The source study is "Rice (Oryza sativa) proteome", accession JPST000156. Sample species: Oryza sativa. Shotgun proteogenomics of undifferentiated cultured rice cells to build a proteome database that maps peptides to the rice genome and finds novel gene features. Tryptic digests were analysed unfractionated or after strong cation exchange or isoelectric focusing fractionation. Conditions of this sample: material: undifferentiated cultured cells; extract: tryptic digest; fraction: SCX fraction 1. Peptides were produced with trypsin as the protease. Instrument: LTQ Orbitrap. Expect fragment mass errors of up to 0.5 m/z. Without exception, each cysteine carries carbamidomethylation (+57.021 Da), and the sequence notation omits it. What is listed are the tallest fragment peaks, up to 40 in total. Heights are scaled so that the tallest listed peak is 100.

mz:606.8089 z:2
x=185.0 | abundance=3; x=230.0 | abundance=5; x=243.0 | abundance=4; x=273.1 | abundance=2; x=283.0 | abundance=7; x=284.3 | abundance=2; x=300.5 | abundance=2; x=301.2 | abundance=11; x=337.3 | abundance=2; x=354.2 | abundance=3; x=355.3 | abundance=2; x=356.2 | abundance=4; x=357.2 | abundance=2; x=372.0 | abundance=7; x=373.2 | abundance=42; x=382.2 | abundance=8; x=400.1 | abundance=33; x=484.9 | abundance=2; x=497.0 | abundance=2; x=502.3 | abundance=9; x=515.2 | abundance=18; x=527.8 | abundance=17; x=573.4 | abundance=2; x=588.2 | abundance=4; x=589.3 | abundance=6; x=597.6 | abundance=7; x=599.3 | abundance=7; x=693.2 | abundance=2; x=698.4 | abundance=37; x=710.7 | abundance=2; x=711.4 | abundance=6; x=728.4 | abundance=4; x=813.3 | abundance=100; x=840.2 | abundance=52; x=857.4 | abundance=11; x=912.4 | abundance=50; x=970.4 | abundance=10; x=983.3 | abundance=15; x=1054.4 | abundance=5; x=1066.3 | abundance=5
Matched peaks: y3 = 373.2; y4 = 502.3; y6 = 698.4; y7 = 813.3; y8 = 912.4; y9 = 983.3; y10 = 1054.4; y10(2+) = 527.8; b3 = 230.0; b4 = 301.2; b5 = 400.1; b6 = 515.2; b8 = 711.4; b9 = 840.2; b11 = 1066.3; b4-H2O = 283.0; b5-H2O = 382.2; a5 = 372.0
Best match: SAAAVDPVEPEK
P(correct): 99%
Precursor error: -0.1 ppm
Bonds covered: 8 of 11
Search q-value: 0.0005
From protein: hydroxyacylglutathione hydrolase (Os03g0332400, B9F8A3)
Residues: 24-35
Taxon: Oryza sativa
Residues the ladder does not order: S1-A2, P7-V8, P10-E11